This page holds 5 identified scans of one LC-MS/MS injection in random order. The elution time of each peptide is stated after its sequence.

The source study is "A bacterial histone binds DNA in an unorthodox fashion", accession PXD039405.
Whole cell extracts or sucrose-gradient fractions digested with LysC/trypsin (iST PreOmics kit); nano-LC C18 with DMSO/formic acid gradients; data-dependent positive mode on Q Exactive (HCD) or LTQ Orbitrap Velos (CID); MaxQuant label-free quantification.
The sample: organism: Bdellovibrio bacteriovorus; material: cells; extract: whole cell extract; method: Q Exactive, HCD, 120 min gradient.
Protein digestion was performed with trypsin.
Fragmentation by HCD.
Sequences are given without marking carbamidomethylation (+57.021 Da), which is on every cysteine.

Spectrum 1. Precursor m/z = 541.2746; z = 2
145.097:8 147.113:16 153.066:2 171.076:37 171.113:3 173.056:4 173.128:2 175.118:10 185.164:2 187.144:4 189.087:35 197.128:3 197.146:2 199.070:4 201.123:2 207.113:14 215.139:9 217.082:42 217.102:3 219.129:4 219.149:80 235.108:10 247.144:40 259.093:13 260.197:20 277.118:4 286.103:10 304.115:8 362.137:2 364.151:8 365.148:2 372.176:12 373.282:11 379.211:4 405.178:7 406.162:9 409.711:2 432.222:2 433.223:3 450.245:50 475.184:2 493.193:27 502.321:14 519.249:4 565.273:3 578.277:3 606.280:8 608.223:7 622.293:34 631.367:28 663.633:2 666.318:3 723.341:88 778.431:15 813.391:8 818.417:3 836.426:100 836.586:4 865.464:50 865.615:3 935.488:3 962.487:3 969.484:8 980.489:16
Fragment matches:
865.464: y7
217.082: b2
189.087: a2
631.367: y5
493.193: int. SFEE
260.197: y2
147.113: y1
980.489: y8
778.431: y6
502.321: y4
372.176: int. EEI
373.282: y3
286.103: b3-18
406.162: int. FEE
304.115: b3
364.151: int. SFE
199.070: b2-18
962.487: y8-18
Suggested sequence: TDSFEEIIK
Confidence: 0.99
Retention time: 96.0 min

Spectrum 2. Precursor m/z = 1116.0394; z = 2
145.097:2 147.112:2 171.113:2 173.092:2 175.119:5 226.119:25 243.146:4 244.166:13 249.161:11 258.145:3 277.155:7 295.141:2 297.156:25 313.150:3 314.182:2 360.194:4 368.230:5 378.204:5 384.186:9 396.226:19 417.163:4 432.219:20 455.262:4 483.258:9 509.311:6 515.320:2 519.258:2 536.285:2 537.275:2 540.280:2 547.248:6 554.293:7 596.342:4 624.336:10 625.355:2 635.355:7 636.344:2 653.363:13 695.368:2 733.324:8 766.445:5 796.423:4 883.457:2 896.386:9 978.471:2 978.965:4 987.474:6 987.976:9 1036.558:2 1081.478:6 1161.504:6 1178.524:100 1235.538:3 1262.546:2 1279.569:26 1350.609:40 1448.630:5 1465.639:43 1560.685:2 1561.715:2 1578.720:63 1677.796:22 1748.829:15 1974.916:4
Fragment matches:
1178.524: y9
1578.720: y13
1465.639: y12
1350.609: y11
1279.569: y10
226.119: int. PQ
297.156: int. PQA
1677.796: y14
432.219: y3
396.226: int. PQAV
1748.829: y15
653.363: b7
624.336: int. PQAVLD
896.386: y6
483.258: b5
987.976: y17^2 M+1
384.186: int. SPQA
733.324: y5
554.293: b6
635.355: b7-18
1161.504: y9-17
509.311: int. PQAVL
547.248: y4
1081.478: y8
987.474: y17^2
766.445: b8
175.119: y1
455.262: a5
978.965: y17-17^2
258.145: b3
313.150: int. SPQ
173.092: int. AT
536.285: b6-18
295.141: int. SPQ-18
145.097: int. AT-28
171.113: b2
1262.546: y10-17
978.471: y17-18^2
Suggested sequence: GLSPQAVLDATPGQYWDQER
Confidence: 0.99
Retention time: 124.9 min

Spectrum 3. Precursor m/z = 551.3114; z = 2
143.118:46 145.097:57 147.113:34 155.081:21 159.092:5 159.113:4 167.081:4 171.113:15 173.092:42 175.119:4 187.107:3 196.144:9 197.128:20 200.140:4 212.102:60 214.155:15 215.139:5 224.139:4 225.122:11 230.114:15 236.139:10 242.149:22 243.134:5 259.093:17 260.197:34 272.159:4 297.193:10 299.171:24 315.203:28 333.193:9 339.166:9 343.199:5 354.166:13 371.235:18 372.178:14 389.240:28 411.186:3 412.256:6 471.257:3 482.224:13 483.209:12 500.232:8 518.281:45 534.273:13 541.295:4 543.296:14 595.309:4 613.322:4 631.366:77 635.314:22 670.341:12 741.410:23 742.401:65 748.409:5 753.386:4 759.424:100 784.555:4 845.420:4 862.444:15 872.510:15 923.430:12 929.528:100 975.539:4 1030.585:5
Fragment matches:
759.424: y6
929.528: y8
631.366: y5
742.401: y6-17
212.102: b3-18
145.097: a2
143.118: int. GI-28
518.281: y4
173.092: b2
260.197: y2
147.113: y1
315.203: a4
389.240: y3
299.171: int. GIQ
741.410: y6-18
242.149: int. IQ
155.081: b2-18
259.093: int. EE
214.155: int. IQ-28
171.113: int. GI
872.510: y7
230.114: b3
372.178: int. LEE
354.166: int. LEE-18
225.122: int. LE-18
500.232: int. QLEE
412.256: int. GIQL
343.199: b4
243.134: int. LE
215.139: int. LE-28
1030.585: y9
272.159: int. TGI
471.257: b5
Suggested sequence: ATGIQLEELK
Confidence: 0.99
Retention time: 83.6 min

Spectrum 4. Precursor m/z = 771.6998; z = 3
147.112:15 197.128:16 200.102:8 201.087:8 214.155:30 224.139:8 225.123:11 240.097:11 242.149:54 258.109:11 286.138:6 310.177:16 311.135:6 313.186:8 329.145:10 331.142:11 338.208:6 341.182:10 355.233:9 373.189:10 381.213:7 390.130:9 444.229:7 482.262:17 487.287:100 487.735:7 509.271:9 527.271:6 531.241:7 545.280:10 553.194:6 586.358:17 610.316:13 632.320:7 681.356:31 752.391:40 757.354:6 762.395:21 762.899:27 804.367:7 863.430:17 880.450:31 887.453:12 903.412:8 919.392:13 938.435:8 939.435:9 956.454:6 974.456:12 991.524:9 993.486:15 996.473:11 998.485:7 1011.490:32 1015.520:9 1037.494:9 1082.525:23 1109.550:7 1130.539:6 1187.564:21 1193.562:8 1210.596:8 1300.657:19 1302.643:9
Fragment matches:
242.149: b2
752.391: y7
1011.490: y9
880.450: y8
681.356: y6
214.155: a2
1082.525: y10
863.430: y8-17
482.262: y4
310.177: y2
993.486: y9-18
147.112: y1
610.316: y5
974.456: b9
240.097: int. EQ-18
225.123: b2-17
331.142: int. QMA
258.109: int. EQ
545.280: b5
329.145: int. EQA
341.182: y6^2
373.189: b3
201.087: int. AE
1210.596: y11
903.412: b8
200.102: int. QA
224.139: b2-18
1193.562: y11-17
444.229: b4
381.213: y3
527.271: b5-18
956.454: b9-18
757.354: b7-18
311.135: int. EQA-18
Suggested sequence: IQMATTEQAEQAMQAAQTAYK
Confidence: 0.99
Retention time: 113.2 min

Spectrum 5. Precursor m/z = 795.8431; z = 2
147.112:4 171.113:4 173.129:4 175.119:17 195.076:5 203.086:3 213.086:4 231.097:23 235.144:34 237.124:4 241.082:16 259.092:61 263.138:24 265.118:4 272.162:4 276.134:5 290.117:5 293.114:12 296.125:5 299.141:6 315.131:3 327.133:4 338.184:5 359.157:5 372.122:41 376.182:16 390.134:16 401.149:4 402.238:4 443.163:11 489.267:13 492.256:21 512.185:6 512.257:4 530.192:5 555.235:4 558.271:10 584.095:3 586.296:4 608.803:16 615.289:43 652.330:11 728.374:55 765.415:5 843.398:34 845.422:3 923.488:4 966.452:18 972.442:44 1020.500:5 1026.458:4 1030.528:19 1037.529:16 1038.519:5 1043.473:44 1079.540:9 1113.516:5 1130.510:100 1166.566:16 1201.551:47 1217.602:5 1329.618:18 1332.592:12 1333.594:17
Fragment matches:
1130.510: y10
259.092: b2
728.374: y6
1201.551: y11
1043.473: y9
972.442: y8
615.289: y5
372.122: b3-18
843.398: y7
231.097: a2
1333.594: y12 M+1
175.119: y1
241.082: b2-18
390.134: b3
1332.592: y12
443.163: b4-18
558.271: y4
299.141: int. YY-28
530.192: b5-18
359.157: int. ASAE
338.184: y2
290.117: int. MAS
171.113: int. LG
1026.458: y9-17
327.133: int. YY
203.086: int. MA
Suggested sequence: EEMASAEDLGGYYR
Confidence: 0.99
Retention time: 94.2 min